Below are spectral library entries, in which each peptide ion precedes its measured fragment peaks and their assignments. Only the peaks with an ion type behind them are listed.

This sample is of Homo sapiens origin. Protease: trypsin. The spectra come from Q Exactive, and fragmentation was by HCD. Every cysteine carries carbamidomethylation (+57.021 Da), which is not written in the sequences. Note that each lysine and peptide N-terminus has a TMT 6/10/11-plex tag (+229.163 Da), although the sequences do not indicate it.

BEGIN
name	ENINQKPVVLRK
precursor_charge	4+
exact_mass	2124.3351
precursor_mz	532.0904
Mass,Height,Annotation
230.170,9999,tag ion
331.218,548,a1
359.213,864,b1
376.275,3711,y1
470.828,808,y6^2
473.255,1800,b2
515.347,491,y2-NH3
558.345,492,a3
584.838,444,b6-NH3^2
586.342,854,b3
589.719,797,y11^3
593.355,2006,b6^2
628.438,891,y3-NH3
691.413,455,b8^2
700.383,597,b4
727.506,415,y4-NH3
740.946,567,b9^2
797.491,402,b10^2
828.441,431,b5
923.624,962,y6-NH3
940.650,887,y6
END
Match confidence: 0.99

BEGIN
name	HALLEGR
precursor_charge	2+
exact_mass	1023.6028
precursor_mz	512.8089
Mass,Height,Annotation
158.092,2284,y1-NH3
175.119,4201,y1
215.114,1116,y2-NH3
230.170,9999,tag ion
232.140,6376,y2
243.133,245,internal-LE
339.234,1186,a1
344.156,262,y3-NH3
367.229,3254,b1
410.271,318,a2
438.267,4621,b2
474.267,946,y4
523.356,311,a3
551.350,4360,b3
587.350,1559,y5
636.440,309,a4
658.390,2849,y6
664.436,2232,b4
793.478,1576,b5
END
Match confidence: 0.99

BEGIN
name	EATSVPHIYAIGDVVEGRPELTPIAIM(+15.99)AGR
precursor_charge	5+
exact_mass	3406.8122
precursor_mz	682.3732
Mass,Height,Annotation
136.076,1316,imm(Y)
175.119,1003,y1
183.149,1897,internal-PI-CO
207.113,609,internal-YA-CO
207.124,2076,internal-PH-CO
211.144,674,internal-PI
230.170,1286,tag ion
235.107,536,internal-YA
235.119,2174,internal-PH
249.159,512,internal-IY-CO
277.154,676,internal-IY
303.178,830,y3
476.258,9999,b7^2
499.299,2756,y5-CH4SO
531.298,651,b3
532.801,3945,b8^2
570.336,9286,y6-CH4SO
600.319,1947,b4-H2O
614.331,3774,b9^2
618.329,3628,b4
649.850,5024,b10^2
689.403,1183,a5
699.387,1555,b5-H2O
706.392,948,b11^2
717.399,9179,b5
734.902,513,b12^2
780.472,3025,y8-CH4SO
784.080,665,b20^3
792.417,3191,b13^2
841.950,800,b14^2
855.456,570,b22^3
951.509,843,b7
1220.704,556,y12-CH4SO
END
Match confidence: 0.90